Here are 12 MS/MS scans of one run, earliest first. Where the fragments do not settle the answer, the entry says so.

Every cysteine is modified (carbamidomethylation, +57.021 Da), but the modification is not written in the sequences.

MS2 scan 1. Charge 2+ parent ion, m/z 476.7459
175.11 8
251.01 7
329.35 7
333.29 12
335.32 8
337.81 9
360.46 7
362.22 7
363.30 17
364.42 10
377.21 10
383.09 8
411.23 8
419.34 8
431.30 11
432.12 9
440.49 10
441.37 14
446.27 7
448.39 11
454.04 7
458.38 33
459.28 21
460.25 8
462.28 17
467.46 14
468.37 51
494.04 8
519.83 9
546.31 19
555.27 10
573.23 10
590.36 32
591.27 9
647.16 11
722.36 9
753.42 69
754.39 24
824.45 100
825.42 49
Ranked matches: {"KAYQESAR": "very likely, 95%"}
Molecular formula: C40H65N13O14 | Calculated mass: 951.4774 Da | Error: -0.2 ppm | Measured neutral mass: 951.477 Da | Order taken from the database: S6-A7
Peaks accounted for: 175.11 [y1+], 333.29 [y3+], 335.32 [a3+], 363.30 [b3+], 377.21 [y6++], 462.28 [y4+], 590.36 [y5+], 591.27 [y5+ iso1], 753.42 [y6+], 754.39 [y6+ iso1], 824.45 [y7+], 825.42 [y7+ iso1]

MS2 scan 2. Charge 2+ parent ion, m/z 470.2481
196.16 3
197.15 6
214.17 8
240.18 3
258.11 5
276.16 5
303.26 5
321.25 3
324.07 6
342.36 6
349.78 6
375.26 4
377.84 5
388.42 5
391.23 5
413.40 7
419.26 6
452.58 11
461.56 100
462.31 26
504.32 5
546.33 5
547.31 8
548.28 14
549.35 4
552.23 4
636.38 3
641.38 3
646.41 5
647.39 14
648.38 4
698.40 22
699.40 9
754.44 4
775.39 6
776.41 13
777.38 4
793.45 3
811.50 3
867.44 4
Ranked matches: {"QLGHEVEK": "near certain, 99%"}
Molecular formula: C40H66N12O14 | Calculated mass: 938.4821 Da | Error: -0.5 ppm | Measured neutral mass: 938.482 Da | Order taken from the database: E7-K8
Peaks accounted for: 214.17 [a2+], 258.11 [y2-H2O+], 276.16 [y2+], 321.25 [y5++], 349.78 [y6++], 375.26 [y3+], 419.26 [b4-NH3+], 461.56 [p-H2O++], 504.32 [y4+], 547.31 [b5-H2O+], 548.28 [b5-NH3+], 549.35 [b5-NH3+ iso1], 636.38 [a6+], 641.38 [y5+], 646.41 [b6-H2O+], 647.39 [b6-NH3+], 648.38 [b6-NH3+ iso1], 698.40 [y6+], 699.40 [y6+ iso1], 775.39 [b7-H2O+], 776.41 [b7-NH3+], 777.38 [b7-NH3+ iso1], 811.50 [y7+]

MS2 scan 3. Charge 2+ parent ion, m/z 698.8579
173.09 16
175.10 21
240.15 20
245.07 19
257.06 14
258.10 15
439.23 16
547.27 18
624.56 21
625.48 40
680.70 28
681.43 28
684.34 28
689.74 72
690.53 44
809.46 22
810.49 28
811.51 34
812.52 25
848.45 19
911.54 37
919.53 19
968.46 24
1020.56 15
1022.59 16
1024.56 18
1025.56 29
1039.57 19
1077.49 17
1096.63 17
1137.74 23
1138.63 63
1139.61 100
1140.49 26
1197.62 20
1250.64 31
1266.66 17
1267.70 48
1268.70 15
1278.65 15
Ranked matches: {"EDIQNIHAESLK": "likely, 80%", "something else": "long shot, 20%"}
Measured neutral mass: 1395.701 Da
Peaks accounted for: 245.07 [b2+], 547.27 [y5+], 625.48 [y11-H2O++], 684.34 [y6+], 689.74 [p-H2O++], 911.54 [y8+], 1022.59 [y9-NH3+], 1039.57 [y9+], 1250.64 [b11+], 1267.70 [y11+], 1268.70 [y11+ iso1]

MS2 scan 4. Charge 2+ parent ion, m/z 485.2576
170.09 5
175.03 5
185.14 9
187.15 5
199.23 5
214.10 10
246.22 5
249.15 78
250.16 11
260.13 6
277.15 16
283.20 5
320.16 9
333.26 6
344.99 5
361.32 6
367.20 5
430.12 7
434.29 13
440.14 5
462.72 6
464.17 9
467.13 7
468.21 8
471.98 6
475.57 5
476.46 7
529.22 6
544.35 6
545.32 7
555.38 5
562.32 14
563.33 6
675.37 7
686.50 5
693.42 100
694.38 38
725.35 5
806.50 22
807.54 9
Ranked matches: {"YIMQTSVK": "near certain, 99%"}
Molecular formula: C43H72N10O13S | Calculated mass: 968.5001 Da | Error: +0.6 ppm | Measured neutral mass: 968.501 Da | Order taken from the database: V7-K8
Peaks accounted for: 246.22 [y2+], 249.15 [a2+], 277.15 [b2+], 333.26 [y3+], 434.29 [y4+], 476.46 [p-H2O++], 544.35 [y5-H2O+], 545.32 [y5-NH3+], 562.32 [y5+], 563.33 [y5+ iso1], 675.37 [y6-H2O+], 693.42 [y6+], 694.38 [y6+ iso1], 806.50 [y7+], 807.54 [y7+ iso1]

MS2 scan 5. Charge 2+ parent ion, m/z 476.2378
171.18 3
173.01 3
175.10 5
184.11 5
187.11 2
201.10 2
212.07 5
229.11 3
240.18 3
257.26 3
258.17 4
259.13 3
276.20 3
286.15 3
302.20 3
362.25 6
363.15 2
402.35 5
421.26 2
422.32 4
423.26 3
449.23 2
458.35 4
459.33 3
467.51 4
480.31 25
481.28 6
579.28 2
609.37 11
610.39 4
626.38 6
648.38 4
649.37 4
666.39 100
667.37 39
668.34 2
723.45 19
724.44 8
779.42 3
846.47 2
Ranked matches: unknown
Measured neutral mass: 950.461 Da

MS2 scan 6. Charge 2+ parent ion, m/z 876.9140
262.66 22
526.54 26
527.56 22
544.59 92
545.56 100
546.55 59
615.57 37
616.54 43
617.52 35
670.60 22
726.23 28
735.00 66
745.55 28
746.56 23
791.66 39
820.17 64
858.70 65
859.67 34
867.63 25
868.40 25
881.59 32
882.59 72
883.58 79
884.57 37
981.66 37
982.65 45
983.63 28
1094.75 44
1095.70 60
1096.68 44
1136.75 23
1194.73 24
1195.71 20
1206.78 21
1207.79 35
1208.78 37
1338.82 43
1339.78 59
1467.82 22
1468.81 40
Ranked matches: unidentified
Measured neutral mass: 1751.813 Da

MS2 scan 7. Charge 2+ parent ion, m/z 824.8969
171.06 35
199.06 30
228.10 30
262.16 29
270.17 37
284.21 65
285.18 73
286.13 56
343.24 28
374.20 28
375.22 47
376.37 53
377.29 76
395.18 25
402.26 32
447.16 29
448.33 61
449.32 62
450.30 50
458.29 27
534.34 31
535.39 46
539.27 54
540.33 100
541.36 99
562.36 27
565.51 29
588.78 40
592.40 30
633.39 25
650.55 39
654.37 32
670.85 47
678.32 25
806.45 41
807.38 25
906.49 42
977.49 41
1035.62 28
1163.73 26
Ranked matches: {"GQYHQDWNFQVVK": "likely, 70%", "something else": "long shot, 30%"}
Measured neutral mass: 1647.779 Da
Peaks accounted for: 228.10 [y2-H2O+], 458.29 [a4+ or b7++], 588.78 [b9++], 1035.62 [y8+], 1163.73 [y9+]

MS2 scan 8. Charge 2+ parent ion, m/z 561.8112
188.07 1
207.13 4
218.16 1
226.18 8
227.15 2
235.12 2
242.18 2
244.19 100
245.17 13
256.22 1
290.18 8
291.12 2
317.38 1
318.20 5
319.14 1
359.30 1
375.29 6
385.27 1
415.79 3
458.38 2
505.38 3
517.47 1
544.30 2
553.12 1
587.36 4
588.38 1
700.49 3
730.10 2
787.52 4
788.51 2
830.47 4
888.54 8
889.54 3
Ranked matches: {"AYTSLEVIAR": "very likely, 90%"}
Molecular formula: C50H83N13O16 | Calculated mass: 1121.6081 Da | Error: -0.2 ppm | Measured neutral mass: 1121.608 Da | Order taken from the database: A1-Y2, I8-R10
Peaks accounted for: 207.13 [a2+], 235.12 [b2+], 318.20 [b3-H2O+], 359.30 [y3+], 458.38 [y4+], 587.36 [y5+], 588.38 [y5+ iso1], 700.49 [y6+], 787.52 [y7+], 788.51 [y7+ iso1], 888.54 [y8+], 889.54 [y8+ iso1]

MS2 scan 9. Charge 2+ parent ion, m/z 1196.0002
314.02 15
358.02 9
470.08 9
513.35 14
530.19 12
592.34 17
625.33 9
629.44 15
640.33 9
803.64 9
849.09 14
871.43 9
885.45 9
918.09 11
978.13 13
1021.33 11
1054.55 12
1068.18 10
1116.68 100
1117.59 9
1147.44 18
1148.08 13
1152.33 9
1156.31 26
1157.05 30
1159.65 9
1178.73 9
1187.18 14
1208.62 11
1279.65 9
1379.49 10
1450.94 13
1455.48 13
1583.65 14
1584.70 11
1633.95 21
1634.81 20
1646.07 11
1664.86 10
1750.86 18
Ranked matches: no peptide assigned
Measured neutral mass: 2389.986 Da

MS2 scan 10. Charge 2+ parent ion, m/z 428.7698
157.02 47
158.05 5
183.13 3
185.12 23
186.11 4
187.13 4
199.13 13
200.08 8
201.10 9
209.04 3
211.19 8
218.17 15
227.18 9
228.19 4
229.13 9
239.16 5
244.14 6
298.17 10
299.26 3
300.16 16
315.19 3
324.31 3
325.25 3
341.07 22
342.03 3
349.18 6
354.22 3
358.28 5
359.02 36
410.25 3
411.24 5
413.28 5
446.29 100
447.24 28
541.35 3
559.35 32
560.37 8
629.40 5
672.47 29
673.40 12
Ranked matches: {"ALIIPMAK": "very likely, 90%"}
Molecular formula: C40H73N9O9S | Calculated mass: 855.5252 Da | Error: -0.2 ppm | Measured neutral mass: 855.525 Da | Order taken from the database: A1-L2, A7-K8
Peaks accounted for: 157.02 [a2+], 185.12 [b2+], 201.10 [y2-NH3+], 218.17 [y2+], 298.17 [b3+], 349.18 [y3+], 411.24 [b4+], 446.29 [y4+], 447.24 [y4+ iso1], 541.35 [y5-H2O+], 559.35 [y5+], 560.37 [y5+ iso1], 672.47 [y6+], 673.40 [y6+ iso1]

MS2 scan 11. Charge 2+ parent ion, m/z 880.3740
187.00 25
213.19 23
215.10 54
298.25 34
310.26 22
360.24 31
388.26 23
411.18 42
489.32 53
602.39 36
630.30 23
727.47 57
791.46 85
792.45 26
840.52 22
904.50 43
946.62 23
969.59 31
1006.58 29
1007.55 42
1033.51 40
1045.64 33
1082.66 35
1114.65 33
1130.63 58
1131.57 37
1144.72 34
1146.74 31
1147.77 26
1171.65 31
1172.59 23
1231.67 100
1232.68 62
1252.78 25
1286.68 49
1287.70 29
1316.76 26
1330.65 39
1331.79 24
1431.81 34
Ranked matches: unidentified
Measured neutral mass: 1758.733 Da

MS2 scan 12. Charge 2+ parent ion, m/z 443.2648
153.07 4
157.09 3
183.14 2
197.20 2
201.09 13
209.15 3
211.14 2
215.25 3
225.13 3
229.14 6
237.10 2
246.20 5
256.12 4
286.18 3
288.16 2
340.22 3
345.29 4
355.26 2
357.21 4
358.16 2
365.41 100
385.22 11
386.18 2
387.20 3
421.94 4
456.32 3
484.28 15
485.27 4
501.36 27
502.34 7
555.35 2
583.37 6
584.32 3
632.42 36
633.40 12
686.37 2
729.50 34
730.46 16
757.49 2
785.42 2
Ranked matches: not identified
Measured neutral mass: 884.515 Da

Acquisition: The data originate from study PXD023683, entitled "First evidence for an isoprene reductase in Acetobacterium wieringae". Sample details: organism: enrichment culture (Acetobacterium wieringae and Comamonas sp.); material: cells; medium: H2/bicarbonate minimal medium; treatment: isoprene; time: 10 days. Proteins were proteolysed with trypsin. The peptide ions were fragmented by HCD; the mass spectrometer was Orbitrap Fusion Lumos. MS2 resolution: low (0.5 m/z tolerance).